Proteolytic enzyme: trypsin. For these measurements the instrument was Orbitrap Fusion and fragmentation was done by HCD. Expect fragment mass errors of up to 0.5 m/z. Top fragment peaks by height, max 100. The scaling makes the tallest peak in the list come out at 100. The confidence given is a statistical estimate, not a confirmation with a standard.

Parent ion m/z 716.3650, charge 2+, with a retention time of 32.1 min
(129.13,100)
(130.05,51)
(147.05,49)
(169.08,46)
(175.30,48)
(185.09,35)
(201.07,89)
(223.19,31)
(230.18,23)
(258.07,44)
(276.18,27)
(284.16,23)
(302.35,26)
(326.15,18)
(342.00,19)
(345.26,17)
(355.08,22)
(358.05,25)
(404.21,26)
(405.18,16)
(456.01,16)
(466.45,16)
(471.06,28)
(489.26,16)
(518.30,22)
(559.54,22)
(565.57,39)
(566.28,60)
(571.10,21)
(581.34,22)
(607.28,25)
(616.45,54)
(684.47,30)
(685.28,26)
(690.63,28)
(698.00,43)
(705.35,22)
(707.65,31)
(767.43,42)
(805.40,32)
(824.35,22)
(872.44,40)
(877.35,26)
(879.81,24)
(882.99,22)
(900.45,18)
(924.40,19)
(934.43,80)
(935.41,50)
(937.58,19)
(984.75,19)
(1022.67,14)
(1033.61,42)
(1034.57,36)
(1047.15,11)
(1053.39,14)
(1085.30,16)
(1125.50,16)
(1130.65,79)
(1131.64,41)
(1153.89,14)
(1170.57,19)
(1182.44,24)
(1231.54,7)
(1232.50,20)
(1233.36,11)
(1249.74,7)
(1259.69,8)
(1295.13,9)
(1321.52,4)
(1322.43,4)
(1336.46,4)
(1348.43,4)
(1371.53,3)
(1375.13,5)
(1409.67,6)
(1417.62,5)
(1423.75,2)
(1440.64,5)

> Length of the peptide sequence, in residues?
Length: 13 residues.

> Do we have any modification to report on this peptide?
No, none to report.

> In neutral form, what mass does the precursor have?
Take the m/z, subtract 1.00728, multiply what remains by 2, and you get 1430.715 Da.

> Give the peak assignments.
147.05 = y1 +K, 276.18 = y2 +E, 405.18 = y3 +E, 518.30 = y4 +I, 805.40 = y7 +STV, 934.43 = y8 +E, 1033.61 = y9 +V, 1130.65 = y10 +P, 566.28 = y10++, 1231.54 = y11 +T, 616.45 = y11++, 201.07 = b2 +AE, 129.13 = y1-H2O, 607.28 = y11-H2O++, 284.16 = b3-H2O, 707.65 = prec-H2O++, 935.41 = y8 isotope, 1131.64 = y10 isotope

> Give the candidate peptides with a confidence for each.
AETPVESTVIEEK, 99%